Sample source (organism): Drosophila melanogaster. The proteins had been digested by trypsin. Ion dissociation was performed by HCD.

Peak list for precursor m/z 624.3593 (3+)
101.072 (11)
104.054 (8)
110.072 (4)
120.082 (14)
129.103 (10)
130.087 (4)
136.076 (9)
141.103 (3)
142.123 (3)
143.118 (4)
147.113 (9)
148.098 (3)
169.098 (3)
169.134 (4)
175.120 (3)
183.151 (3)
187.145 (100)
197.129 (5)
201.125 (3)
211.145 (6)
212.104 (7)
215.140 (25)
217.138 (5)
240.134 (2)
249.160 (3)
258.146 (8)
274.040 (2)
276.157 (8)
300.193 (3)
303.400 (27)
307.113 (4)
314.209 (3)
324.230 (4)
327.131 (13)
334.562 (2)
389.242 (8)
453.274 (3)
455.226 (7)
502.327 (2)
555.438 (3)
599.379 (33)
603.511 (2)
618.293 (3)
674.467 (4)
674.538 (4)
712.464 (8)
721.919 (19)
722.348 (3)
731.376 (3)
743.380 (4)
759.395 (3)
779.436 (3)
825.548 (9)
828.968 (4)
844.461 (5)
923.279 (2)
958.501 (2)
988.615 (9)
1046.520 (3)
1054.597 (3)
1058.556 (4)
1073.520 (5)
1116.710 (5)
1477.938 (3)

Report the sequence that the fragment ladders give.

Precursor m/z 624.3593 at 3+ works out to 1870.056 Da neutral mass.

y ions: C-terminus first, starting mass water plus a proton (19.018):
y1 147.113: +128.095 = K
y2 276.157: +129.044 = E
y3 389.242: +113.085 = L/I
y4 502.327: +113.085 = L/I
y5 599.379: +97.052 = P
y6 712.464: +113.085 = L/I
y7 825.548: +113.084 = L/I
y8 988.615: +163.067 = Y
y9 1116.710: +128.095 = K
Last y -> MH+ (whole peptide): 754.35 = an open gap

From the N-terminus, the b series, with one proton (1.007) as its origin:
b2 215.140: +214.133 = tentatively L/I + T, order unknown
b3 314.209: +99.069 = V
b? 1046.520: +732.311 = an open gap

Across the two ladders, b 314.209 to the complement of y 1116.710: 441.15 = an open gap

Putting the steps together: <gap 214.133>V<gap 441.15>KYLLPLLEK. This is not a full sequence. Any L could be I.

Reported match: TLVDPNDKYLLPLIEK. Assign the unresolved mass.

214.133 Da is TL, whose residues add up to 214.132.
441.15 Da is DPND, whose residues add up to 441.150.
The whole peptide comes to 1870.045 Da, against 1870.056 measured.

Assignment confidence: 0.99
What each peak is: y1 at 147.113 | y2 at 276.157 | y3 at 389.242 | y4 at 502.327 | y5 at 599.379 | y5++ at 300.193 | y6 at 712.464 | y7 at 825.548 | y8 at 988.615 | y9 at 1116.710 | y12++ at 721.919 | y13++ at 779.436 | y14++ at 828.968 | b2 at 215.140 | b3 at 314.209 | b9 at 1046.520 | y1-H2O at 129.103 | y1-NH3 at 130.087 | y2-H2O at 258.146 | b2-H2O at 197.129 | a2 at 187.145 | internal LP-CO at 183.151 | internal LP at 211.145 | internal PN at 212.104 | internal LLP at 324.230 | internal DPN at 327.131 | internal PLIE at 453.274 | internal PNDK at 455.226 | internal PNDKY at 618.293 | internal PNDKYL at 731.376 | imm. Y at 136.076